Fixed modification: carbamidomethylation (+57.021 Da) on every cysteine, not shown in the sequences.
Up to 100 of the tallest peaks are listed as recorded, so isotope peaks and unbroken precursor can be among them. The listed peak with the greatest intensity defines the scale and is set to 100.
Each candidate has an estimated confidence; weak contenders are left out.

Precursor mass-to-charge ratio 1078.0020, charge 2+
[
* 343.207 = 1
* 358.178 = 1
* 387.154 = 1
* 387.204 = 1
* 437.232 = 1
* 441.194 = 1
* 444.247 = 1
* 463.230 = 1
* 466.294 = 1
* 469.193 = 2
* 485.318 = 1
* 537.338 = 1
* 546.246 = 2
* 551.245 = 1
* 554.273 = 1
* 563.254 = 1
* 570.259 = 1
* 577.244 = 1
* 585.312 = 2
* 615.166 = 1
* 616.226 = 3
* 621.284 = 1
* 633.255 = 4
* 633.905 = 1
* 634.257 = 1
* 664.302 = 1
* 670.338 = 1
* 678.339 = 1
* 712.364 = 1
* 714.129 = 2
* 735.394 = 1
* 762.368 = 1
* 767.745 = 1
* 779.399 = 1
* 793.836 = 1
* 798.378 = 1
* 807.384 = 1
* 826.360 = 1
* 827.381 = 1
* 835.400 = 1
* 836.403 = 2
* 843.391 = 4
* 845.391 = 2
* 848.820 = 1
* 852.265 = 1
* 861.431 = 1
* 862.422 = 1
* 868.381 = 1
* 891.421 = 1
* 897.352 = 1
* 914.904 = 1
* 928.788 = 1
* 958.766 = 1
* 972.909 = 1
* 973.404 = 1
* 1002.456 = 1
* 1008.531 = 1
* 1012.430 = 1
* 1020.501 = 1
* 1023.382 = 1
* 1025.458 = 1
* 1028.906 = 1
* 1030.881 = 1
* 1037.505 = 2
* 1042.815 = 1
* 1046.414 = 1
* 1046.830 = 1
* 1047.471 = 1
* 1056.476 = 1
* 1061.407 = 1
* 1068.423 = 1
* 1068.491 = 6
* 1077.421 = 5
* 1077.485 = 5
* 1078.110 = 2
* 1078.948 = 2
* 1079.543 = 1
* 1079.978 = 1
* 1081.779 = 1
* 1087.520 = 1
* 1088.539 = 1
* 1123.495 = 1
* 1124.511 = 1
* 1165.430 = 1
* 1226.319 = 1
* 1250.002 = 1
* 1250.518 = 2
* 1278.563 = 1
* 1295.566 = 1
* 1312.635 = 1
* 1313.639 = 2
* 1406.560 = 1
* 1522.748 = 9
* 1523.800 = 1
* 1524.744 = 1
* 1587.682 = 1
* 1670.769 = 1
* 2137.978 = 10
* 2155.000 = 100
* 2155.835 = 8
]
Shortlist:
1. QEEVM[+15.9949]PLPEPEPVTECVR: possible
Observed mass: 2153.989 Da
Matched peaks:
mz,ion
563.254,y4
664.302,y5
1312.635,y11
1522.748,y13
835.400,y14²⁺
387.154,b3
633.255,b5
843.391,b7
1295.566,b11
469.193,b4-NH3
616.226,b5-NH3
826.360,b7-NH3
1278.563,b11-NH3
2155.000,prec
634.257,b5+i

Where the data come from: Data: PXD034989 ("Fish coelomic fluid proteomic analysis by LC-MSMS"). The digest was prepared with trypsin. Data acquired on timsTOF Pro.